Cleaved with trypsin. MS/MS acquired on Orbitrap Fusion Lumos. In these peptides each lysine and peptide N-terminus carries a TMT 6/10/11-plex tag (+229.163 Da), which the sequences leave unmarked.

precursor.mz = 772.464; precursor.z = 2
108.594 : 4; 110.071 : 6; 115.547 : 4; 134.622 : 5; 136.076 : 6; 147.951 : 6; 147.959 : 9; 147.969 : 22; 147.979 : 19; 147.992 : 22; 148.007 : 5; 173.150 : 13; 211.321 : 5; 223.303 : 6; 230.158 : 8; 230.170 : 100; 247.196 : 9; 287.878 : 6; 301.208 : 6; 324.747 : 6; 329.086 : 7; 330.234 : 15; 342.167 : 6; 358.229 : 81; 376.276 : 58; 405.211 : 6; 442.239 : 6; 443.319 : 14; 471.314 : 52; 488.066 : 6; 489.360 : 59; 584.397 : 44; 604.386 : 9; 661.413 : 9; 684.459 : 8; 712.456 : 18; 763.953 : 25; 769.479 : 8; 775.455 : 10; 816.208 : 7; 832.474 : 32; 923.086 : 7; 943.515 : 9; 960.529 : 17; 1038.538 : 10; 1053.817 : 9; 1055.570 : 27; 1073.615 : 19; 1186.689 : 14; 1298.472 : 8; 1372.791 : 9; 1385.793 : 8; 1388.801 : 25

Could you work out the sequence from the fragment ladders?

The uncharged mass of the precursor at m/z 772.464 (2+) is 1542.913 Da.

The y ions, taken from the C-terminus, build up from water plus a proton (19.018):
y1 376.276: +357.258 = K(+229.16)
y2 489.360: +113.084 = L/I
y3 604.386: +115.026 = D
y4 661.413: +57.027 = G
y5 775.455: +114.042 = N
y6 832.474: +57.019 = G
y7 960.529: +128.055 = Q
y8 1073.615: +113.086 = L/I
y9 1186.689: +113.074 = L/I
What remains between the final y ion and the whole peptide (MH+)? 357.23 = Q with the terminal +229.16

b ladder, starting at 1.007 for a proton, read from the N-terminus:
b1 358.229: +357.222 = Q with the terminal +229.16
b2 471.314: +113.085 = L/I
b3 584.397: +113.083 = L/I
b4 712.456: +128.059 = Q
b5 769.479: +57.023 = G
b? 1055.570: +286.091 = a gap, left open
What remains between the final b ion and the whole peptide (MH+, less water)? 470.34 = a gap, perhaps K(+229.16) + L/I

The sequence assigned to this spectrum is QILQGNGDLK, and its computed mass is 1542.914 Da. Note that the steps do not separate L from I.

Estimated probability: 0.99
Annotation: whole tag at 230.17, b1 at 358.23, y2 at 489.36, y1 at 376.28, b2 at 471.31, b3 at 584.40, y6 at 832.47, b8 at 1055.57, parent-NH3 2+ at 763.95, y8 at 1073.62, b4 at 712.46, y7 at 960.53, a1 at 330.23, a2 at 443.32, y9 at 1186.69, y5 at 775.46, b8-NH3 at 1038.54, y3 at 604.39, y4 at 661.41, b5 at 769.48, a4 at 684.46